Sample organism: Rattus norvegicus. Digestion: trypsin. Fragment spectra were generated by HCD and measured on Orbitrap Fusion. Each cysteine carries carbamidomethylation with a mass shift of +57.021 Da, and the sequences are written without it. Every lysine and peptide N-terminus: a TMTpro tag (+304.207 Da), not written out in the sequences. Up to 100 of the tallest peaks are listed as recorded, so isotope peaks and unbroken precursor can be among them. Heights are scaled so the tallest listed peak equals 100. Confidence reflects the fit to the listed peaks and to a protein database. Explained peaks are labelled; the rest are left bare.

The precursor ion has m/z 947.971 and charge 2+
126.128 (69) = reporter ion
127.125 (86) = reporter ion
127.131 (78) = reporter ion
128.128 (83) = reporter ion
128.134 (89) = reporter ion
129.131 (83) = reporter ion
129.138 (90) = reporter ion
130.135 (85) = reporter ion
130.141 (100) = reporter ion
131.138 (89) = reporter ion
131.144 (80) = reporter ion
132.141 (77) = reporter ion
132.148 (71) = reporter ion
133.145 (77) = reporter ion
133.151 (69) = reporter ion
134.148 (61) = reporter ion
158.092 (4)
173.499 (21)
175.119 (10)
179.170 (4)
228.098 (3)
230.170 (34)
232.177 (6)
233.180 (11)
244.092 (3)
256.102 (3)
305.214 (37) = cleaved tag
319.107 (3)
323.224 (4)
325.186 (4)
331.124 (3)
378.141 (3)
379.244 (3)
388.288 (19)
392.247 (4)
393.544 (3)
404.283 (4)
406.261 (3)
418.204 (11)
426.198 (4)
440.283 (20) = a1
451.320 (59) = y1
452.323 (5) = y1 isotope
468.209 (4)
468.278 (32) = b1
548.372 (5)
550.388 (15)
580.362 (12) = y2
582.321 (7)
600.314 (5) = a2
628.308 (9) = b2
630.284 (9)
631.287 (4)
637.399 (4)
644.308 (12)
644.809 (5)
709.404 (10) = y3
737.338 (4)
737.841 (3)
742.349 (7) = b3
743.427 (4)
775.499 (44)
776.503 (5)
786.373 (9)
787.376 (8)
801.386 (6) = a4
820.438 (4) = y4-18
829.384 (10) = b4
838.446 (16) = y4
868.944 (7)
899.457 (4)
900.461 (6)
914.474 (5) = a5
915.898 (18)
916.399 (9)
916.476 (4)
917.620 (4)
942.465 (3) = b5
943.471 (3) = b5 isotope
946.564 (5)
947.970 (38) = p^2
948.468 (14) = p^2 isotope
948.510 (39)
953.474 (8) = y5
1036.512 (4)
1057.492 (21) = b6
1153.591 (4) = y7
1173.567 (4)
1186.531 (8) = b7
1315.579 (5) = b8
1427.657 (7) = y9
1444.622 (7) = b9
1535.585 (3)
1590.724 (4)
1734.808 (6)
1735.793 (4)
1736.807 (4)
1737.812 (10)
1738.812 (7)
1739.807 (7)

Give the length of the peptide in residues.
The peptide is 10 residues long.

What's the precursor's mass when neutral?
1893.927 Da, obtained as 2 × (m/z − 1.00728).

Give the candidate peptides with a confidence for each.
YCNSLDEEEK
Chance of being right: 99%
Next best: none in contention

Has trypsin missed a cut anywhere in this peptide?
No.

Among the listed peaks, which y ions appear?
y1, y2, y3, y4, y5, y7 and y9.

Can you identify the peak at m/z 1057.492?
Ion: b6. m/z: 1057.492. Corresponds to the first 6 residues (YCNSLD), charge 1+.